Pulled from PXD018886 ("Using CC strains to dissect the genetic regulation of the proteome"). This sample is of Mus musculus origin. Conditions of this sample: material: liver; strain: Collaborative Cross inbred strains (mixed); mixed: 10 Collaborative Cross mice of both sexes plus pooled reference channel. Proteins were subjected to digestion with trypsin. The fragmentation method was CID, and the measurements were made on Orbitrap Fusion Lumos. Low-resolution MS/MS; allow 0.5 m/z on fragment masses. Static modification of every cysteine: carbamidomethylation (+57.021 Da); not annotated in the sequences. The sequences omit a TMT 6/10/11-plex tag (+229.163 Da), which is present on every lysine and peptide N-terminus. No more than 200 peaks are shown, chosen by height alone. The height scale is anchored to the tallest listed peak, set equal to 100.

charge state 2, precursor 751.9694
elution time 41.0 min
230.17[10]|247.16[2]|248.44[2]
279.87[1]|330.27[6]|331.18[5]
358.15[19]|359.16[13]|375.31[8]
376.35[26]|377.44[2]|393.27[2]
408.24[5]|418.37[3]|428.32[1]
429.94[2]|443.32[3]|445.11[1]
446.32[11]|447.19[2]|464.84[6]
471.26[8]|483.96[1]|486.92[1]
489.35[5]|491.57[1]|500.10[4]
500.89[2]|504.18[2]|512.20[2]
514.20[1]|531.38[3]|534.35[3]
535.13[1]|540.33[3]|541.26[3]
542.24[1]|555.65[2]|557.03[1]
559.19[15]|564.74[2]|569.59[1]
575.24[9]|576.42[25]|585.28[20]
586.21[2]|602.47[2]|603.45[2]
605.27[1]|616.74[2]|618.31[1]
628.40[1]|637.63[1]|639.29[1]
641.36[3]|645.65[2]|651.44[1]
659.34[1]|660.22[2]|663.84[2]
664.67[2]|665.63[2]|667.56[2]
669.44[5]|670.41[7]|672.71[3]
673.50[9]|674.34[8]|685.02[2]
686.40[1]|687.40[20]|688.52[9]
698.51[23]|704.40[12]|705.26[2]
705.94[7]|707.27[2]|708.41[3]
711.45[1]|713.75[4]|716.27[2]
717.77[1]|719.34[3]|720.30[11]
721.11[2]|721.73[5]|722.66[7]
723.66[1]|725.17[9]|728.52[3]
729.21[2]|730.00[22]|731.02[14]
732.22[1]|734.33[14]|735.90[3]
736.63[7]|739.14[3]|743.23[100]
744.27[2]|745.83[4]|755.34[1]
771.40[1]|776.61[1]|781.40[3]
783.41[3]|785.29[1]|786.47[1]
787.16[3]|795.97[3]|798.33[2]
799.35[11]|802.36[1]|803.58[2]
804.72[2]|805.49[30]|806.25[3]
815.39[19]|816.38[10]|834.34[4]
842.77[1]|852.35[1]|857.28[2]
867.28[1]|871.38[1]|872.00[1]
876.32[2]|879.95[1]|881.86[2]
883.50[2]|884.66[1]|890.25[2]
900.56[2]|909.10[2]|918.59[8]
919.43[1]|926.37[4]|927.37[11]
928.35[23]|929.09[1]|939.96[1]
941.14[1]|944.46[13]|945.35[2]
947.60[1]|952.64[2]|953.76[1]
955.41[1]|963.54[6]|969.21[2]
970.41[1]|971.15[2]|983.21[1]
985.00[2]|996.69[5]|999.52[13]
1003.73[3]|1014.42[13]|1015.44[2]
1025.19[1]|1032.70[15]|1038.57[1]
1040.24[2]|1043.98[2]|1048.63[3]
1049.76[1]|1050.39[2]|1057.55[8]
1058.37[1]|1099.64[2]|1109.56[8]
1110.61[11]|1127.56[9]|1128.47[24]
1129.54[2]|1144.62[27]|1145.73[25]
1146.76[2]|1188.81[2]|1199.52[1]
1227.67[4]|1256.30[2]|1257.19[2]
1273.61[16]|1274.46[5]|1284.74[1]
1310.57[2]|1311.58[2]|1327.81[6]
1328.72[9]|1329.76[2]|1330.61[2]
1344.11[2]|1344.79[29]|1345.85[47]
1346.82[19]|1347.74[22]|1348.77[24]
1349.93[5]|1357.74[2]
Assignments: 330.27 a1; 376.35 y1; 377.44 y1 iso1; 443.32 a2; 471.26 b2; 489.35 y2; 576.42 y3; 585.28 b3; 586.21 b3 iso1; 687.40 y4-NH3; 688.52 y4-NH3 iso1; 698.51 b4; 704.40 y4; 705.26 y4 iso1; 743.23 prec-H2O 2+; 781.40 b5-H2O; 805.49 y5; 918.59 y6; 919.43 y6 iso1; 996.69 b7-H2O; 1032.70 y7; 1110.61 b8-NH3; 1127.56 b8; 1145.73 y8; 1146.76 y8 iso1
Match: QLNITQSIK, 99%
Calculated monoisotopic mass: 1501.9234 Da; Precursor mass error: +0.6 ppm; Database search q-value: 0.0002; Neutral mass: 1501.924 Da; Order not shown by the fragments: none